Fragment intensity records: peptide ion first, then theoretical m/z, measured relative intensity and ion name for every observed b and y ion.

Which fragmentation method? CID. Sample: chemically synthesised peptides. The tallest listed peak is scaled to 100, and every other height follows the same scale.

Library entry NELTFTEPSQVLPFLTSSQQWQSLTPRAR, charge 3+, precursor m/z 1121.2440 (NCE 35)
357.177	3	b3+
458.225	2	b4+
685.868	1	y11++
706.341	2	b6+
729.384	2	y12++
772.900	3	y13++
800.474	5	y7+
823.424	2	y14++
835.383	4	b7+
879.966	4	y15++
928.532	1	y8+
953.500	2	y16++
1002.026	19	y17++
1019.468	1	b9+
1058.568	10	y18++
1108.103	5	y19++
1215.648	3	y21++
1246.595	2	b11+
1264.174	100	y22++
1328.696	25	y23++
1359.679	2	b12+
1370.729	2	y11+
1379.220	36	y24++
1452.754	22	y25++
1503.278	4	y26++
1559.820	3	y27++
1594.307	1	b28++
1758.925	2	y15+

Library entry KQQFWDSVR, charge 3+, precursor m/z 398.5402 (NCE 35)
175.119	2	y1+
238.627	7	y4++
257.161	2	b2+
266.648	4	b4++
274.187	4	y2+
331.666	13	y5++
359.687	100	b5++
361.219	22	y3+
385.219	12	b3+
405.201	5	y6++
417.201	16	b6++
460.717	4	b7++
469.230	2	y7++
476.246	75	y4+
532.288	28	b4+
533.259	8	y8++
662.326	7	y5+
718.367	4	b5+

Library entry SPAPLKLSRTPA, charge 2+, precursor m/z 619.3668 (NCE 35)
185.092	3	b2+
187.108	5	y2+
256.129	9	b3+
288.155	8	y3+
353.182	3	b4+
386.737	12	y7++
443.279	16	y8++
444.257	7	y4+
466.266	3	b5+
475.793	2	b9++
491.806	100	y9++
526.317	13	b10++
527.324	57	y10++
531.289	26	y5+
574.843	26	b11++
575.851	10	y11++
594.361	7	b6+
644.373	40	y6+
707.445	4	b7+
772.468	23	y7+
794.477	3	b8+
885.552	9	y8+
950.578	4	b9+
982.604	39	y9+
1051.626	10	b10+
1053.641	6	y10+

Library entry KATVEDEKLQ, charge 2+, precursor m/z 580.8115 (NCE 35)
200.139	4	b2+
260.160	8	y2+
265.153	1	b5++
301.187	2	b3+
387.187	2	b7++
388.255	4	y3+
400.255	8	b4+
430.722	1	y7++
451.235	4	b8++
481.245	3	y8++
507.777	100	b9++
516.764	22	y9++
517.298	37	y4+
529.298	16	b5+
632.325	11	y5+
644.325	30	b6+
761.368	16	y6+
773.368	12	b7+
860.436	9	y7+
901.463	24	b8+
961.484	17	y8+
1014.547	47	b9+
1032.521	18	y9+

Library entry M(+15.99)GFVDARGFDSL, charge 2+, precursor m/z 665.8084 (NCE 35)
205.064	8	b2+
219.134	7	y2+
334.161	8	y3+
352.133	58	b3+
397.187	2	b7++
425.697	2	b8++
451.201	15	b4+
481.229	2	y4+
490.246	2	y9++
499.232	5	b9++
538.251	7	y5+
556.745	54	b10++
563.780	6	y10++
566.228	19	b5+
592.291	5	y11++
600.261	94	b11++
637.265	33	b6+
694.352	13	y6+
765.389	41	y7+
793.366	14	b7+
850.388	3	b8+
880.416	85	y8+
979.484	100	y9+
997.456	25	b9+
1112.483	20	b10+
1126.553	8	y10+
1183.574	4	y11+
1199.515	3	b11+

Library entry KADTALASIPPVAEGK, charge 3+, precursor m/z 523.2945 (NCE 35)
204.134	1	y2+
349.198	36	y7++
379.706	4	b8++
405.740	1	y8++
436.248	23	b9++
449.256	1	y9++
484.774	3	y10++
600.335	6	y6+
671.372	3	b7+
682.875	2	b14++
697.388	100	y7+
758.404	10	b8+
871.488	16	b9+

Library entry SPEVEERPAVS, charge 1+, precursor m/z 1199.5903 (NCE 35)
373.208	1	y4+
413.203	3	b4+
529.309	28	y5+
542.246	6	b5+
658.352	63	y6+
671.288	8	b6+
787.394	4	y7+
827.389	62	b7+
886.463	73	y8+
995.479	16	b9+
1015.505	55	y9+
1094.548	100	b10+
1112.558	31	y10+

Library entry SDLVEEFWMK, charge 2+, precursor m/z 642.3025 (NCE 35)
203.066	2	b2+
278.153	7	y2+
316.150	29	b3+
370.675	3	y5++
415.219	23	b4+
464.233	18	y3+
484.731	2	y7++
541.273	20	y8++
544.261	11	b5+
598.786	3	y9++
611.301	21	y4+
673.304	10	b6+
740.344	24	y5+
820.372	13	b7+
869.386	100	y6+
968.455	34	y7+
1006.452	11	b8+
1081.539	13	y8+
1137.492	13	b9+

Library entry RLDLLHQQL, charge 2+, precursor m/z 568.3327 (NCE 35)
260.160	5	y2+
270.192	2	b2+
374.727	10	b6++
376.227	1	y6++
385.219	18	b3+
388.219	6	y3+
438.756	49	b7++
490.282	3	y8++
498.303	9	b4+
502.785	100	b8++
525.278	21	y4+
611.388	36	b5+
638.362	5	y5+
748.446	66	b6+
751.446	11	y6+
866.473	2	y7+
876.505	36	b7+

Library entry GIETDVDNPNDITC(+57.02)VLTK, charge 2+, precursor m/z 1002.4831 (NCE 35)
361.245	13	y3+
401.203	2	b4+
460.313	4	y4+
516.230	5	b5+
580.803	2	y10++
615.298	15	b6+
620.344	12	y5+
721.391	30	y6+
730.325	16	b7+
802.385	1	y14++
834.475	10	y7+
844.368	27	b8+
852.909	14	y15++
917.430	11	y16++
941.421	3	b9+
949.502	11	y8+
1055.464	3	b10+
1063.545	5	y9+
1160.598	100	y10+
1170.491	6	b11+
1274.641	43	y11+
1283.575	14	b12+
1384.623	6	b13+
1389.668	46	y12+
1488.736	12	y13+
1544.653	2	b14+
1603.763	9	y14+
1643.722	13	b15+
1704.811	2	y15+
1756.806	8	b16+
1857.854	3	b17+

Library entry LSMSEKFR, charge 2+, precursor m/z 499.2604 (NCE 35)
175.119	5	y1+
201.123	8	b2+
322.187	12	y2+
333.682	5	y5++
399.202	76	y6++
419.196	1	b4+
442.718	100	y7++
450.282	22	y3+
548.238	4	b5+
579.325	14	y4+
666.357	44	y5+
676.333	2	b6+
797.397	32	y6+
823.402	5	b7+
884.429	11	y7+

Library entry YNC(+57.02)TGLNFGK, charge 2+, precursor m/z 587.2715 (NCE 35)
204.134	9	y2+
278.114	31	b2+
351.203	15	y3+
438.144	16	b3+
448.718	25	y8++
465.246	29	y4+
505.740	65	y9++
539.192	8	b4+
578.330	77	y5+
635.351	45	y6+
709.297	5	b6+
736.399	52	y7+
823.340	4	b7+
896.429	100	y8+
970.409	6	b8+
1010.472	9	y9+
1027.430	2	b9+